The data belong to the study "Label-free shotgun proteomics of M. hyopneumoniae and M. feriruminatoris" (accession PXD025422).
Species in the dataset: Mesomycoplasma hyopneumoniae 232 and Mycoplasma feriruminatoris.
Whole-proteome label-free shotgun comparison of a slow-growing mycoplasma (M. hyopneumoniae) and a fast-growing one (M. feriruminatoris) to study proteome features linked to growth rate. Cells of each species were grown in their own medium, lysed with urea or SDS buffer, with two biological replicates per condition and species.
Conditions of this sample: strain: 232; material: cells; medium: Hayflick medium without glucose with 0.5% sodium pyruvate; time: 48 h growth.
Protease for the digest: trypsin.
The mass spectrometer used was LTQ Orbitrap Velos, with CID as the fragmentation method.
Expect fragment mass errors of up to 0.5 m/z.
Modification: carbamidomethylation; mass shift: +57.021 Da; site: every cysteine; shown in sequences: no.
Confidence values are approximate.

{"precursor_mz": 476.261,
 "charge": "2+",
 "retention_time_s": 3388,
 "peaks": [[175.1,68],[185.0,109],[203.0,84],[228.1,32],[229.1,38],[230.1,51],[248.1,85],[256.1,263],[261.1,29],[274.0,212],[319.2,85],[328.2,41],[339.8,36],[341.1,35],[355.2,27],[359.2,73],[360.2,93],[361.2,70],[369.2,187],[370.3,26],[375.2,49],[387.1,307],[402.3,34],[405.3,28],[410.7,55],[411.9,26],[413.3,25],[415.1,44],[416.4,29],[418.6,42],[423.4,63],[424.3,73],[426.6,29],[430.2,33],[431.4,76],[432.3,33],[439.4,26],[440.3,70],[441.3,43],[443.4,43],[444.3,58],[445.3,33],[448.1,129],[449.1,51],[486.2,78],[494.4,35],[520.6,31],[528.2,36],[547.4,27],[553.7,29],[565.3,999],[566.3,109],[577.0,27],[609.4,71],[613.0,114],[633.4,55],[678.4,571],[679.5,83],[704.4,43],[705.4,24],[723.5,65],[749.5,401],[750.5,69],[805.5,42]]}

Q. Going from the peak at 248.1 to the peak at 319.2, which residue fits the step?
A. Between the peaks lies a gap of 71.1, matching alanine (A), for which the residue mass is 71.0.

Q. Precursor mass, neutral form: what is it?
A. It is 950.507 Da, since (m/z − 1.00728) × 2 gives that value.

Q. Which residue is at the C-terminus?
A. Lysine (K)

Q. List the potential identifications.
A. DSALVFATK [secure, 99%]

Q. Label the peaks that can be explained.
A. a2 175.1 | b2-H2O 185.0 | b2 203.0 | y2 248.1 | b3-H2O 256.1 | b3 274.0 | y3 319.2 | b4-H2O 369.2 | b4-H2O 13C 370.3 | b4 387.1 | b5 486.2 | y5 565.3 | y5 13C 566.3 | b6 633.4 | y6 678.4 | y6 13C 679.5 | b7 704.4 | b7 13C 705.4 | y7 749.5 | y7 13C 750.5 | b8 805.5

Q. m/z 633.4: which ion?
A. The ion b6 accounts for m/z 633.4: the first 6 residues (DSALVF), charge 1+.